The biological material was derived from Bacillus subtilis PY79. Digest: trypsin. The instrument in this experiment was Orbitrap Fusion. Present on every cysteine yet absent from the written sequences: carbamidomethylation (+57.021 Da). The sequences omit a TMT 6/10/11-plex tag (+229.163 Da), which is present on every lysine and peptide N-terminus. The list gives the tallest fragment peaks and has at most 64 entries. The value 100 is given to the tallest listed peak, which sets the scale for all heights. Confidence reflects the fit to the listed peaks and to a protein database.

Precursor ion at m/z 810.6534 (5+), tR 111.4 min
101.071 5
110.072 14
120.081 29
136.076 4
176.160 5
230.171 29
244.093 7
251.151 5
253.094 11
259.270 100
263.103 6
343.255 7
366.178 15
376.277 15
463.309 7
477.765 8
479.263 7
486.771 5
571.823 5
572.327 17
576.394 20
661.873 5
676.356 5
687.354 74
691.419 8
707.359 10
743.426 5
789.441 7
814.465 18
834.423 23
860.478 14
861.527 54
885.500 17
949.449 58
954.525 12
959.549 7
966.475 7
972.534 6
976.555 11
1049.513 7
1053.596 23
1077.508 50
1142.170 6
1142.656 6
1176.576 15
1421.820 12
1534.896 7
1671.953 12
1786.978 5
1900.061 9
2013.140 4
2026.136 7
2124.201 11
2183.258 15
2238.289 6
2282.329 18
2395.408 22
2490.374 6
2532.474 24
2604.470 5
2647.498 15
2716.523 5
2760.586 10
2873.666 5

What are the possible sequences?
LGGDDFDQVIIDHLVSEFKKEN(deam)GIDLSK (prob. 0.99)

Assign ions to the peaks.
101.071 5 Imm-Q
110.072 14 Imm-H
120.081 29 Imm-F
136.076 4 ?
176.160 5 ?
230.171 29 tag ion
244.093 7 int. DQ
251.151 5 int. HL
253.094 11 int. DH
259.270 100 ?
263.103 6 int. DF
343.255 7 b1
366.178 15 int. IDH
376.277 15 y1
463.309 7 y2
477.765 8 ?
479.263 7 int. IIDH
486.771 5 ?
571.823 5 ?
572.327 17 b4
576.394 20 y3
661.873 5 ?
676.356 5 ?
687.354 74 b5
691.419 8 y4
707.359 10 ?
743.426 5 ?
789.441 7 ?
814.465 18 ?
834.423 23 b6
860.478 14 ?
861.527 54 y6
885.500 17 ?
949.449 58 b7
954.525 12 ?
959.549 7 ?
966.475 7 ?
972.534 6 ?
976.555 11 y7
1049.513 7 a8
1053.596 23 ?
1077.508 50 b8
1142.170 6 ?
1142.656 6 ?
1176.576 15 b9
1421.820 12 ?
1534.896 7 ?
1671.953 12 ?
1786.978 5 ?
1900.061 9 ?
2013.140 4 ?
2026.136 7 ?
2124.201 11 ?
2183.258 15 y13
2238.289 6 ?
2282.329 18 y14
2395.408 22 y15
2490.374 6 ?
2532.474 24 y16
2604.470 5 ?
2647.498 15 y17
2716.523 5 ?
2760.586 10 y18
2873.666 5 y19

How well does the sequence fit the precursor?
The theoretical value, m/z 810.6509, yields a relative error of +3.1 ppm.

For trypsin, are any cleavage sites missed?
Uncut after K19 and K20; total 2.

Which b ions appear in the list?
b1, b4, b5, b6, b7, b8 and b9.

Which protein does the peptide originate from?
Chaperone protein DnaK (dnaK, P17820), residues 197 to 224.